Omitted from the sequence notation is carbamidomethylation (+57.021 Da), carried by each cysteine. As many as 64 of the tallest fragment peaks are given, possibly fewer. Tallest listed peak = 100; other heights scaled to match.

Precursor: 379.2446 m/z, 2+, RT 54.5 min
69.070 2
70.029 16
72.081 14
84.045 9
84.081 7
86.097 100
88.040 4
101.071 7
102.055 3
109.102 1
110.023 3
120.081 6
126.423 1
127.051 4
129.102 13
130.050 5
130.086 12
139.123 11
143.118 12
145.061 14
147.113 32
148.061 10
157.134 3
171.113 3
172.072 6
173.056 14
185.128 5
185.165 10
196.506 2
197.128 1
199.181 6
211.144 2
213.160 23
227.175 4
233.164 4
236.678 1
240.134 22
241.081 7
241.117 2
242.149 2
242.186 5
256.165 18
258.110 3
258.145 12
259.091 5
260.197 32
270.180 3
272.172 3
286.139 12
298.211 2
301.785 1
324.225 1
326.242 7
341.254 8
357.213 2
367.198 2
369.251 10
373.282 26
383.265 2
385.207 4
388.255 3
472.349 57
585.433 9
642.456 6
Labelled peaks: 72.081 immonium V; 84.081 immonium K-NH3; 86.097 immonium L/I; 88.040 a1+; 129.102 y1-H2O+; 130.086 y1-NH3+; 143.118 int(GI-CO); 145.061 a2+; 147.113 y1+; 171.113 int(GI); 173.056 b2+; 185.165 int(IV-CO); 199.181 int(LL-CO); 213.160 int(IV); 227.175 int(LL); 236.678 y4++; 242.186 y2-H2O+; 258.145 a3+; 260.197 y2+; 270.180 int(GIV); 286.139 b3+; 326.242 int(IVL); 357.213 a4+; 367.198 b4-H2O+; 373.282 y3+; 383.265 int(GIVL); 385.207 b4+; 472.349 y4+; 585.433 y5+; 642.456 y6+
Possible identities:
1) DGIVLLK | 0.99
Mods: none; Molecular formula: C35H64N8O10; Calculated monoisotopic mass: 756.4745 Da; Error: +0.1 ppm; Share of listed intensity explained: 71%; Bond coverage: 6 of 6; Protein: Beta-glucosidase cel3A (SMACR_05638, A0A8S8ZIP8); Position in protein: 353-359; Species: Sordaria macrospora; Measured neutral mass: 756.475 Da; Order not shown by the fragments: none

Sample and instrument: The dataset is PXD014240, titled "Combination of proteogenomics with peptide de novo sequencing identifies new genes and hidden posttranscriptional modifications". Organism: Sordaria macrospora. Sample conditions: strain: R19027 (wild type); genotype: wild type; genome: PRJNA391581; material: mycelium; time: 7 days; medium: BMM liquid medium; method: trypsin digestion, pH 8. The digesting enzyme was trypsin.